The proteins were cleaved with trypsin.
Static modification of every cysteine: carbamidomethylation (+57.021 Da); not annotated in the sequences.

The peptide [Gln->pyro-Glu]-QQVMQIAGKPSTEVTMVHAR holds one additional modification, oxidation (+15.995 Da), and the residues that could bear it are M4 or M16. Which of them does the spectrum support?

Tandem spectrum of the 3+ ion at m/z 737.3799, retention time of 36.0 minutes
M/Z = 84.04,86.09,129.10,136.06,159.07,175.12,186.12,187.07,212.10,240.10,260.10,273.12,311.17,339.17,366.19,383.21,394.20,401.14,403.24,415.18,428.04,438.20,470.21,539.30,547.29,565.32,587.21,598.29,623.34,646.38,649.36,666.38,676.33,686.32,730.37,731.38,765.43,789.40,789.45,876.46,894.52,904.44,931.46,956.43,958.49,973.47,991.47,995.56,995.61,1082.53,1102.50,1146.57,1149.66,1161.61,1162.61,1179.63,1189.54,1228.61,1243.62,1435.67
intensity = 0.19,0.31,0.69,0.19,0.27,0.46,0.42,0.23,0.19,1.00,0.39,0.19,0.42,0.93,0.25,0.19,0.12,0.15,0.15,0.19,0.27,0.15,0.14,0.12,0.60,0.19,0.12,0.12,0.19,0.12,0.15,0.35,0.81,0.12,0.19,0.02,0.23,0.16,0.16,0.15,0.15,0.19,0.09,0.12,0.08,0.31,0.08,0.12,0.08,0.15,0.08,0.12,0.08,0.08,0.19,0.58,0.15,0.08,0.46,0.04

Ion evidence (b4 at 470.21, y6 at 730.37 and y11 at 1243.62) fits M16, not M4. Result: site M16, [Gln->pyro-Glu]-QQVMQIAGKPSTEVTM[Oxidation]VHAR.

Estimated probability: 99%
Explained peaks: a1 84.04; imm. L/I 86.09; y1 175.12; a2 212.10; b2 240.10; a3 311.17; b3 339.17; y3-NH3 366.19; y3 383.21; internal PSTE 415.18; b4 470.21; y5-CH4SO 565.32; b5 598.29; y6-CH4SO 666.38; y6 730.37; parent-H2O+++ 731.38; y7-CH4SO 765.43; y8 958.49; y10 1146.57; y11-CH4SO 1179.63; y11 1243.62